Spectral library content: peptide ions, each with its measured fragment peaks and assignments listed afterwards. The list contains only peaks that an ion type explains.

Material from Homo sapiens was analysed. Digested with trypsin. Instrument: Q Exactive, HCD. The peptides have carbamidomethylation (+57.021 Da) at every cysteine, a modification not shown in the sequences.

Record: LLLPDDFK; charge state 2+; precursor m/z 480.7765
peak 70.07 0.21 [imm(P)]
peak 84.08 0.09 [imm(K-NH3)]
peak 86.10 1.00 [imm(L/I)]
peak 120.08 0.13 [imm(F)]
peak 129.10 0.10 [y1-H2O]
peak 130.09 0.05 [y1-NH3]
peak 147.11 0.10 [y1]
peak 199.18 0.35 [a2]
peak 213.09 0.05 [internal-PD]
peak 227.18 0.16 [b2]
peak 294.18 0.14 [y2]
peak 328.11 0.16 [internal-PDD]
peak 409.21 0.05 [y3]
peak 441.20 0.05 [internal-LPDD]
peak 475.18 0.02 [internal-PDDF]
peak 524.23 0.03 [y4]
peak 621.29 0.14 [y5]
Estimated probability: 0.95